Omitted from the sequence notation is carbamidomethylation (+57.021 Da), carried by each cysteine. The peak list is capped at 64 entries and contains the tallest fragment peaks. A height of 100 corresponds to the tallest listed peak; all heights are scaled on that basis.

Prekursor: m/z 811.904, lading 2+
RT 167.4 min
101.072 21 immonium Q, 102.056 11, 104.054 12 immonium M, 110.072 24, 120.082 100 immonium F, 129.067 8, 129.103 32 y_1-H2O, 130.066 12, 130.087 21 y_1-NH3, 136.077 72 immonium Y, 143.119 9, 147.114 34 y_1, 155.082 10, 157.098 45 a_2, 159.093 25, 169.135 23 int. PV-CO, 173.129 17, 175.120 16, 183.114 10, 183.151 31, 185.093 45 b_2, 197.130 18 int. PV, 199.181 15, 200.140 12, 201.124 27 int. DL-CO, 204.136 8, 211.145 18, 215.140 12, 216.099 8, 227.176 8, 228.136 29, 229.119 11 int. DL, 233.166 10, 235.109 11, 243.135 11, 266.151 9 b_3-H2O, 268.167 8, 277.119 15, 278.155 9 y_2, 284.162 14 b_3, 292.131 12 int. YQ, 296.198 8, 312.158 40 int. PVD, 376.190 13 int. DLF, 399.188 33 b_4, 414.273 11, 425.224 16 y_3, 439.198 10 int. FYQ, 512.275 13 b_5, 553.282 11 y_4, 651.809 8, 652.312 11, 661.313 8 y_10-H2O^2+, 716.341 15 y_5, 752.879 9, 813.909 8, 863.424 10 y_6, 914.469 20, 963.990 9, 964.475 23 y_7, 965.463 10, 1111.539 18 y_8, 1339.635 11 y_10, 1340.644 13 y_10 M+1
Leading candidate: SPVDLFTFYQFMK (very strong)
PTMs: none
Chemical formula: C79H111N15O20S
Matched intensity: 63%
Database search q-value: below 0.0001
Protein match: Rax1p (RAX1, Q5ANJ8)
Position in protein: 47-59
Organism: Candida albicans
Neutral mass: 1621.793 Da

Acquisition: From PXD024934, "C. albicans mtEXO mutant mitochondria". Source organism: Candida albicans. Conditions of this sample: material: isolated mitochondria; extract: FASP trypsin digest. Digest: trypsin. The instrument was LTQ Orbitrap Elite, and the fragmentation method was HCD.